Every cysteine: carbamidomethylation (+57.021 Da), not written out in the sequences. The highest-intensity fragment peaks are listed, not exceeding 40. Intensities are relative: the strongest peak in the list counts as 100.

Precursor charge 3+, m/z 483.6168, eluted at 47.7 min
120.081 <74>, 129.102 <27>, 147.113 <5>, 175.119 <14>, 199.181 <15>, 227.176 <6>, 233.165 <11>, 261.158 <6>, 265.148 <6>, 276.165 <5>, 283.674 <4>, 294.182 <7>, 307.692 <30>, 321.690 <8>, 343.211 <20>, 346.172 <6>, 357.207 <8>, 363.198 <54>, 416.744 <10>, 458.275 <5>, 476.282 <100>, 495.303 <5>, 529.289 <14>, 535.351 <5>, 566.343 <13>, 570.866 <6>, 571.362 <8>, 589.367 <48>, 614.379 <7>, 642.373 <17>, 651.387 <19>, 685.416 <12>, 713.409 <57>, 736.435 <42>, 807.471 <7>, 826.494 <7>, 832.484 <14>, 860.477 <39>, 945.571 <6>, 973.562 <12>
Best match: FPRQLAFLLSTR (99%)
Chemical formula: C68H109N19O16
Precursor mass error: -1.0 ppm
Share of listed intensity explained: 83%
Backbone bonds with an ion: 9 of 11
Neutral mass: 1447.829 Da
Order taken from the database: P2-Q4
Matched peaks:
y1: 175.12
y2: 276.17
y3: 363.20
y4: 476.28
y5: 589.37
y6: 736.44
y7: 807.47
y11^2+: 651.39
b4: 529.29
b4^2+: 265.15
b5: 642.37
b5^2+: 321.69
b6: 713.41
b6^2+: 357.21
b7: 860.48
b8: 973.56
y3-NH3: 346.17
y4-H2O: 458.28
a5: 614.38
a6: 685.42
a7: 832.48
a8: 945.57
internal-LL-CO: 199.18
internal-LL: 227.18
internal-FL-CO: 233.17
internal-FL: 261.16
internal-PRQL: 495.30
internal-PRQLA: 566.34
imm F: 120.08

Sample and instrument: Sample details: run type: standard. The peptide ions were fragmented by HCD. No biological sample was used; the peptides were synthesised.